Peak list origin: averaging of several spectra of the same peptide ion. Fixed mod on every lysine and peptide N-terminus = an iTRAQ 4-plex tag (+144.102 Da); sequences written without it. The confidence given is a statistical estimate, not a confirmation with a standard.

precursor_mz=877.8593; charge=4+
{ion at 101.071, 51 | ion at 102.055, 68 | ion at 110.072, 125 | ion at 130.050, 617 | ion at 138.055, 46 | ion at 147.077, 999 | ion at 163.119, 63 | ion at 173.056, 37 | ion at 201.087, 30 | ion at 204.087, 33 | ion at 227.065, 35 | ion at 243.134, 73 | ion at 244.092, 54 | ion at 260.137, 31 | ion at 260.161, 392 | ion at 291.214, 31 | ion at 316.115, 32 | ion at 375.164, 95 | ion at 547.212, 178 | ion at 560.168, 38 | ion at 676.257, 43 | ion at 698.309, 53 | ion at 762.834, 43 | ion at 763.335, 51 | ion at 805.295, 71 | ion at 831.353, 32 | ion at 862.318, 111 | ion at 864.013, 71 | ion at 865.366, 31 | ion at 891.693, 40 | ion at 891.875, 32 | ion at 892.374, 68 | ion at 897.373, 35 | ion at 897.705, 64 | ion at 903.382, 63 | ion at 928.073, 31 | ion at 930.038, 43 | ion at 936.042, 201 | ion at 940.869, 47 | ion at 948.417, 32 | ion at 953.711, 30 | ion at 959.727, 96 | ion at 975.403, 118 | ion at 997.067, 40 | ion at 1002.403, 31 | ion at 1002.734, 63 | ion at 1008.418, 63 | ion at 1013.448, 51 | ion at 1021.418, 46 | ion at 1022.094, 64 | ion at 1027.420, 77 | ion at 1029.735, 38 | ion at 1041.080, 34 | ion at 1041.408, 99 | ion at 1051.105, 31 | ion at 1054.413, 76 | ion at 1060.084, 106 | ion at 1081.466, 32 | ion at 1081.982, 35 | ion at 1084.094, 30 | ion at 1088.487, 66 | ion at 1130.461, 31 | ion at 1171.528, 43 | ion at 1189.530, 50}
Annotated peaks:
m/z 147.077: y1 +Q
m/z 260.161: y2 +L
m/z 1008.418: y18²⁺
m/z 260.137: b1 +D
m/z 375.164: b2 +D
m/z 547.212: b4 +GD
m/z 676.257: b5 +E
m/z 805.295: b6 +E
m/z 862.318: b7 +G
m/z 975.403: b8 +L
m/z 1088.487: b9 +L
m/z 1189.530: b10 +T
m/z 940.869: b15²⁺
m/z 1130.461: b18²⁺ +LEH
m/z 864.013: b21³⁺ +SQD
m/z 897.705: b22³⁺ +T
m/z 936.042: b23³⁺ +D
m/z 959.727: b24³⁺ +A
m/z 1002.734: b25³⁺ +E
m/z 1041.080: b26³⁺ +D
m/z 1060.084: b27³⁺ +G
m/z 130.050: y1-NH3
m/z 243.134: y2-NH3
m/z 1171.528: b10-H2O
m/z 698.309: b12-H3PO4²⁺
m/z 762.834: b13-H3PO4²⁺
m/z 891.875: b15-H3PO4²⁺
m/z 948.417: b16-H3PO4²⁺
m/z 1081.466: b18-H3PO4²⁺
m/z 173.056: internal DG
m/z 201.087: internal AE
m/z 244.092: internal QD
m/z 316.115: internal EEG
m/z 101.071: immonium Q
m/z 102.055: immonium E
m/z 110.072: immonium H
m/z 763.335: b13-H3PO4²⁺ iso1
m/z 892.374: b15-H3PO4²⁺ iso1
m/z 1041.408: b26³⁺ iso1
m/z 1081.982: b18-H3PO4²⁺ iso1
Possible identities:
1) DDGDEEGLLTHS[Phospho]EEELEHSQDTDAEDGALQ - high, 90%
2) DDGDEEGLLT[Phospho]HSEEELEHSQDTDAEDGALQ - very low, 10%
The fragments leave the site open.
Mods: phosphorylation on S12
Backbone bonds with an ion: 21 of 29
Protein match: RNA-binding protein Raly (Raly, Q64012)
Position in protein: 283-312

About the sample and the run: The material is from Mus musculus. Peptide fragmentation: HCD.